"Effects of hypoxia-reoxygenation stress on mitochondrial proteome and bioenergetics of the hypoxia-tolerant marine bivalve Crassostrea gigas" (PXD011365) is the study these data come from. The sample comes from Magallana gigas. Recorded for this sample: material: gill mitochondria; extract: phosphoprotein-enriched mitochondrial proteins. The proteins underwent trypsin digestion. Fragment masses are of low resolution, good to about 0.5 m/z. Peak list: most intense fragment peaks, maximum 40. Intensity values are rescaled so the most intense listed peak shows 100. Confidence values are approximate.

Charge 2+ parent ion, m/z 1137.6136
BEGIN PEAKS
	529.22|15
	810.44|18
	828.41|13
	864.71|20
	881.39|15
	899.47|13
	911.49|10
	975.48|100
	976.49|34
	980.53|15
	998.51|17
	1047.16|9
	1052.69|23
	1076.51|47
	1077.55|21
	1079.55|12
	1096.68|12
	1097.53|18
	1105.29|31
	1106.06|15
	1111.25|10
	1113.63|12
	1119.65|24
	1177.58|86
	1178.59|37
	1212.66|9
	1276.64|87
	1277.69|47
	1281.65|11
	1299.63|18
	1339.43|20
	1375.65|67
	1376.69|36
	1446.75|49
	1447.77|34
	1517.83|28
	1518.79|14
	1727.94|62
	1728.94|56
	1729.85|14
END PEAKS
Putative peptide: GIGN[Deamidated]GFPLAAVVTTPEIALSM[Oxidation]AK, probable
Modified residues: deamidation on N4 and oxidation on M21
Theoretical neutral mass: 2273.1977 Da
Mass error: +6.6 ppm
Matched intensity: 86%
Cleavages seen: 9 of 22
Precursor neutral mass: 2273.213 Da
Order not fixed by the main ion series: G1-I2, G3-F6, P7-L8, P15-K23
Interpreted peaks: 975.48 y9; 1076.51 y10; 1177.58 y11; 1276.64 y12; 1375.65 y13; 1446.75 y14; 1517.83 y15; 1727.94 y17; 864.71 y17²⁺; 1052.69 y21²⁺; 828.41 b9; 899.47 b10; 998.51 b11; 1097.53 b12; 1299.63 b14; 529.22 b6-H2O; 810.44 b9-H2O; 881.39 b10-H2O; 980.53 b11-H2O; 1079.55 b12-H2O; 1281.65 b14-H2O; 976.49 y9+i; 1077.55 y10+i; 1178.59 y11+i; 1277.69 y12+i; 1376.69 y13+i; 1447.77 y14+i; 1518.79 y15+i; 1728.94 y17+i